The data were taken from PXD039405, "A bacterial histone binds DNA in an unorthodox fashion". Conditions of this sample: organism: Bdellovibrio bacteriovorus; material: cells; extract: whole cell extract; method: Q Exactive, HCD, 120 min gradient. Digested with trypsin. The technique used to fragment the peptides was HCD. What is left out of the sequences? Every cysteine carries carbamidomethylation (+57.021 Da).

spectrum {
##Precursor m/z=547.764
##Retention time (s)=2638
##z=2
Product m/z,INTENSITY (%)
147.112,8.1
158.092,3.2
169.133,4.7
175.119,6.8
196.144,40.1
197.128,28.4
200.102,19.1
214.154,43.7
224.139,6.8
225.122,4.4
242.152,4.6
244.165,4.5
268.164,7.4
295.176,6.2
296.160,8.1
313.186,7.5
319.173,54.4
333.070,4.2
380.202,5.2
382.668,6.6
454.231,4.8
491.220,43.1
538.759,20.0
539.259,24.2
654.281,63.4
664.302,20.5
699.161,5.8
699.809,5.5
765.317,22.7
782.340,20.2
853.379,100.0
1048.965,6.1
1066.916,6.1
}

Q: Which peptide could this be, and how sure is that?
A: {"QIAQYGDSGR": "99%"}

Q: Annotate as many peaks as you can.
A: 175.12 = y_1, 319.17 = y_3, 491.22 = y_5, 654.28 = y_6, 782.34 = y_7, 853.38 = y_8, 242.15 = b_2, 313.19 = b_3, 158.09 = y_1-NH3, 765.32 = y_7-NH3, 382.67 = y_7-H2O(2+), 224.14 = b_2-H2O, 225.12 = b_2-NH3, 295.18 = b_3-H2O, 296.16 = b_3-NH3, 214.15 = a_2, 538.76 = precursor-H2O(2+), 200.10 = internal-AQ, 539.26 = precursor-H2O(2+) isotope

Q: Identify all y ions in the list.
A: y1, y3, y5, y6, y7 and y8.

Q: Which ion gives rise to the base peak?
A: The ion y_8 accounts for m/z 853.379: the last 8 residues (AQYGDSGR), charge 1+.

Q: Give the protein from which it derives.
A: Putative TolB protein (Bd3356, Q6MI23, Bdellovibrio bacteriovorus), residues 281 to 290.

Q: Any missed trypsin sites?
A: No, none.